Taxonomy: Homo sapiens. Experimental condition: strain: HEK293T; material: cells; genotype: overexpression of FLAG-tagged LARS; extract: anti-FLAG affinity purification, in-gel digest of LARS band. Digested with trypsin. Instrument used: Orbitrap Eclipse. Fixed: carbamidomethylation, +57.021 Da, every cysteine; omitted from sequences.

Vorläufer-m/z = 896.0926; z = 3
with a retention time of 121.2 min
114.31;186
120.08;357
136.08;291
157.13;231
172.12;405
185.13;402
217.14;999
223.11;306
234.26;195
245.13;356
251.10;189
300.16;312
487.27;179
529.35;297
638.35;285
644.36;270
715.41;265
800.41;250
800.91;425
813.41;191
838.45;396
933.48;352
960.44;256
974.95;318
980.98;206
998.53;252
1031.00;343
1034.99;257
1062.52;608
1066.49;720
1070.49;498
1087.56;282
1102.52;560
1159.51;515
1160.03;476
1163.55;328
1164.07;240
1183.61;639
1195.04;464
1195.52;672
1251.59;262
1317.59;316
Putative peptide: LALADAGDTVEDANFVEAM[Oxidation]ADAGILR plus a sodium ion in place of a proton (+21.982 Da), site not determined 40% / none of these 60%
Precursor neutral mass: 2685.256 Da
Peak annotations: 1066.49 = y20²⁺, 1062.52 = y10, 1159.51 = y22²⁺, 1195.04 = y23²⁺, 185.13 = b2, 120.08 = imm. F, 933.48 = y9, 300.16 = internal-LAD, 529.35 = y5, 644.36 = y6, 715.41 = y7, 1251.59 = y24²⁺, 998.53 = y10-CH4SO, 157.13 = a2